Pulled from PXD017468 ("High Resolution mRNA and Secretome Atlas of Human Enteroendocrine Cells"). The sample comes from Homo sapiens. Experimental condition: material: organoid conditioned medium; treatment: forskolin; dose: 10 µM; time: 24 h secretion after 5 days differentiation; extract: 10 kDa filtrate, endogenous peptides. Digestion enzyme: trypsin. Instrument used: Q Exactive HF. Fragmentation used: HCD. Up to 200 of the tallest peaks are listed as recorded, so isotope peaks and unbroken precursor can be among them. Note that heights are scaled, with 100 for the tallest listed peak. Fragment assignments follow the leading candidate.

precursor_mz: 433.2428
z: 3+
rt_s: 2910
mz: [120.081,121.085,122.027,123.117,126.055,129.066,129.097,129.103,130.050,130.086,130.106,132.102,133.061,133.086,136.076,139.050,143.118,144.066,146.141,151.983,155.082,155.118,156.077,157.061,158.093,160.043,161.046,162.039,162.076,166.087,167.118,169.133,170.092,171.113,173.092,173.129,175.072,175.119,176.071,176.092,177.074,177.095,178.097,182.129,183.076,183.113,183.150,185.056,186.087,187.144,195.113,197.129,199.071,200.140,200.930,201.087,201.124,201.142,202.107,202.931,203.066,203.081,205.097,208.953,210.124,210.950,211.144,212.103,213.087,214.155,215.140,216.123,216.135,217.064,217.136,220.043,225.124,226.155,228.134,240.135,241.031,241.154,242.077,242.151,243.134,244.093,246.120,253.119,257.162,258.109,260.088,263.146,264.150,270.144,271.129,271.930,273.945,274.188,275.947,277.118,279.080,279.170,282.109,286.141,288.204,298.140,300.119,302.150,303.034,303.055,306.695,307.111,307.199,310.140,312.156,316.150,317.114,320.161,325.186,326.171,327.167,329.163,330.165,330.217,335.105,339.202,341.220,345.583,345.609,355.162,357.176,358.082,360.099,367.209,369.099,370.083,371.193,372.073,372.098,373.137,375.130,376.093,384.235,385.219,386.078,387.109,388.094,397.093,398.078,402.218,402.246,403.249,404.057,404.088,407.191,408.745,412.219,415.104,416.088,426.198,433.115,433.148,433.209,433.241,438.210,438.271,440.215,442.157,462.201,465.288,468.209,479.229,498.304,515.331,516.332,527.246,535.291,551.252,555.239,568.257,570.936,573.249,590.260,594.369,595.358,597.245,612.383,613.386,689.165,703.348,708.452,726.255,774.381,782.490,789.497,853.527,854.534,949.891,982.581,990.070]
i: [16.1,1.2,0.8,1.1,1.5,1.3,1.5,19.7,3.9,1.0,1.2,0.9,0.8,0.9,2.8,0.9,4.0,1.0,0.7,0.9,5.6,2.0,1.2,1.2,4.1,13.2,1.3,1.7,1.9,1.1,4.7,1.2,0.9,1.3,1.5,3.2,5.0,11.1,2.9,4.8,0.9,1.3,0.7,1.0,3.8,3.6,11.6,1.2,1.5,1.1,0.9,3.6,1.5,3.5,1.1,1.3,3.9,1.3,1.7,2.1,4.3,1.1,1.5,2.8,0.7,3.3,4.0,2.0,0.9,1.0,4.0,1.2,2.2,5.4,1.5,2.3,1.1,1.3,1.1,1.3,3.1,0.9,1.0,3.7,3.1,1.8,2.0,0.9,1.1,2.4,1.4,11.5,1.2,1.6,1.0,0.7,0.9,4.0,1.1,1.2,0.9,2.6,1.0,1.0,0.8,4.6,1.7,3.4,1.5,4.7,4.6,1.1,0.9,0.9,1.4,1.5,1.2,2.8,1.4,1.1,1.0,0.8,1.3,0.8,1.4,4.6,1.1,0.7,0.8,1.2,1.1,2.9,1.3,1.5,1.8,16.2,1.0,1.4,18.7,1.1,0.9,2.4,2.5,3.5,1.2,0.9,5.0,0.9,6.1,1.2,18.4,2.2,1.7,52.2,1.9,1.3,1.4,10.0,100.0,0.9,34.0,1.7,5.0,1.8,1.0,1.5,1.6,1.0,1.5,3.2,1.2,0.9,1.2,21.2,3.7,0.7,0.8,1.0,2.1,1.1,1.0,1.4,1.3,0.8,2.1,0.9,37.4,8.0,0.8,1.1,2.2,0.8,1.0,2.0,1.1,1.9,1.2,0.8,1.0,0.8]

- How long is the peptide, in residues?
  Residue count: 12.

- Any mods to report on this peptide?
  No modification to report.

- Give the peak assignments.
  175.119 (y1+ +R); 274.188 (y2+ +V); 402.246 (y3+ +Q); 515.331 (y4+ +L); 612.383 (y5+ +P); 306.695 (y5++); 782.490 (y7+ +GL); 853.527 (y8+ +A); 203.066 (b2+ +DS); 316.150 (b3+ +L); 573.249 (b6+ +EAG); 158.093 (y1-NH3+); 257.162 (y2-NH3+); 384.235 (y3-H2O+); 385.219 (y3-NH3+); 498.304 (y4-NH3+); 595.358 (y5-NH3+); 185.056 (b2-H2O+); 298.140 (b3-H2O+); 555.239 (b6-H2O+); 175.072 (a2+); 433.241 (prec+++); 242.151 (int. AGL); 258.109 (int. EAG); 312.156 (int. SLE-H2O); 330.165 (int. SLE); 339.202 (int. PLQ); 341.220 (int. LQV); 371.193 (int. LEAG); 438.271 (int. PLQV); 307.199 (y5++ M+1); 403.249 (y3+ M+1); 516.332 (y4+ M+1); 613.386 (y5+ M+1); 854.534 (y8+ M+1)

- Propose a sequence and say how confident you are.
  DSLEAGLPLQVR 0.99

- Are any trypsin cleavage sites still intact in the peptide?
  None present.

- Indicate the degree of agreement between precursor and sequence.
  The calculated value is m/z 433.2419, and the resulting error is +2.2 ppm.

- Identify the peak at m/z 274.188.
  m/z 274.188 corresponds to y2+, i.e. the last 2 residues (VR), charge 1+.

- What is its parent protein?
  Chromogranin-A (CHGA, P10645), residues 401 to 412.